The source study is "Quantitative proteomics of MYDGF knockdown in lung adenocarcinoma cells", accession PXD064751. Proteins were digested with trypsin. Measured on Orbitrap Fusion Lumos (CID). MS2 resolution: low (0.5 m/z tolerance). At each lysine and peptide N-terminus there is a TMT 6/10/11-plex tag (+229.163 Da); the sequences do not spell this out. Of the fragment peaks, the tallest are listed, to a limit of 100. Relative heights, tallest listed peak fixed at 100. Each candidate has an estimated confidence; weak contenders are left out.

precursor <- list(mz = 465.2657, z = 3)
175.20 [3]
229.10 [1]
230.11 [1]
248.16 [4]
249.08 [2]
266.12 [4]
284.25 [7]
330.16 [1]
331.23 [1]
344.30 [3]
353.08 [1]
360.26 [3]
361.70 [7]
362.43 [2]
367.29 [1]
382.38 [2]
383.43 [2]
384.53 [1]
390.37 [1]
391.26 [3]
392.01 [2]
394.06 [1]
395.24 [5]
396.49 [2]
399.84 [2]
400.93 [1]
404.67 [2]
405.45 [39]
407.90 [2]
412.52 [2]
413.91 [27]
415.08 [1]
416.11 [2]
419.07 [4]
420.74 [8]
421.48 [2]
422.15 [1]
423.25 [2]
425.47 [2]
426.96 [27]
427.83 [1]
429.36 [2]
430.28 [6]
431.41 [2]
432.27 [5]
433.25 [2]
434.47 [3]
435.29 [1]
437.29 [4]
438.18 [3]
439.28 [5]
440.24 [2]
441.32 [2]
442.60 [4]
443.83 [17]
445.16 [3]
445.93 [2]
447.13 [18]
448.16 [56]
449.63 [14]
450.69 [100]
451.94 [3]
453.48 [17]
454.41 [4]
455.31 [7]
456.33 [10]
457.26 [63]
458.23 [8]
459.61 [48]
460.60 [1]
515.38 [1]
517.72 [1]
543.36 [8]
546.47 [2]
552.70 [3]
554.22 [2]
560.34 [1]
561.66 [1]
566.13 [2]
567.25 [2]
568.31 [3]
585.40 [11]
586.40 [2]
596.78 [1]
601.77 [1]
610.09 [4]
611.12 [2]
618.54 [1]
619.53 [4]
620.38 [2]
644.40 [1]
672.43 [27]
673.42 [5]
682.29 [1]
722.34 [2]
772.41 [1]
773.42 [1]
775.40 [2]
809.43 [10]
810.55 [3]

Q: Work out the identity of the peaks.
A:
  175.20 y1
  360.26 y3
  457.26 y4
  585.40 y5
  361.70 y6^2
  430.28 b2
  543.36 b3
  672.43 b4
  809.43 b5
  405.45 b5^2
  546.47 b8^2
  439.28 y4-H2O
  459.61 prec-H2O^3
  431.41 b2 M+1
  440.24 y4-H2O M+1
  458.23 y4 M+1
  586.40 y5 M+1
  673.42 b4 M+1
  810.55 b5 M+1

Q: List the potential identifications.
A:
#1 TVLEHQPGQR 0.99

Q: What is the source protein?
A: Polycomb protein SCMH1 (SCMH1, Q96GD3), residues 264 to 273.

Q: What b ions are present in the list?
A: b2, b3, b4, b5 and b8.